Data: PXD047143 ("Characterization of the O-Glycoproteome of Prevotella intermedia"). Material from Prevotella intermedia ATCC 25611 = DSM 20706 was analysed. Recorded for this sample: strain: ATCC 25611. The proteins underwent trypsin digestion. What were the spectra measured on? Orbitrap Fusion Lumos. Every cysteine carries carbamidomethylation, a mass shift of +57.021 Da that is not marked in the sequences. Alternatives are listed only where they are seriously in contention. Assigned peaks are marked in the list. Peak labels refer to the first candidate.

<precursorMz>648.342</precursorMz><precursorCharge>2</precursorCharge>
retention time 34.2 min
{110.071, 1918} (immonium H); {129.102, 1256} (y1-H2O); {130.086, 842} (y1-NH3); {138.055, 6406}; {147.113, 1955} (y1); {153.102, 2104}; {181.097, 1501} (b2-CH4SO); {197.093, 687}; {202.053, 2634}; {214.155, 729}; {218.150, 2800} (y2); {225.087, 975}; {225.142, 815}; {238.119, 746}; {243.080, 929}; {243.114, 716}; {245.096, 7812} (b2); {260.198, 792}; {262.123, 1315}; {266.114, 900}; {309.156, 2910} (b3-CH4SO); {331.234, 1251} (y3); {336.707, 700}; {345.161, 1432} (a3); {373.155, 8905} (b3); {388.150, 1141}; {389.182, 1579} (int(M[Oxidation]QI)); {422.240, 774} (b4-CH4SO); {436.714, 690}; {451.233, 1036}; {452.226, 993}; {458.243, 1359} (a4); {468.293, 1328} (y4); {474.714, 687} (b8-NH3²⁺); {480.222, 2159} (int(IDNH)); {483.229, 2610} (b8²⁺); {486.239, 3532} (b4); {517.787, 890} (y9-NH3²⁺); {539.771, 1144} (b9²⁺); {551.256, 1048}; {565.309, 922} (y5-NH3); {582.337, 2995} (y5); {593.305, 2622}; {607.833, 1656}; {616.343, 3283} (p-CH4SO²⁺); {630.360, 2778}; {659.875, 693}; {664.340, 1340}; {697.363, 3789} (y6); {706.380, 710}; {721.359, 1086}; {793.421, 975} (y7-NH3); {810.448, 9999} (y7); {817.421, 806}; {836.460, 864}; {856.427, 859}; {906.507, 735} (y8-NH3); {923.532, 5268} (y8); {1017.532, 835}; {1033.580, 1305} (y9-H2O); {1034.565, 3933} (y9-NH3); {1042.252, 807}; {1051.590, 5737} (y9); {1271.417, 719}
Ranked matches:
1. [Delta:H(2)C(2)]-AM[Oxidation]QIIDNHLAK - high, 90%
Calculated mass: 1294.6704 Da
Matched intensity: 68%
Cleavages seen: 9 of 10
Measured neutral mass: 1294.669 Da
Order not shown by the fragments: A1-M2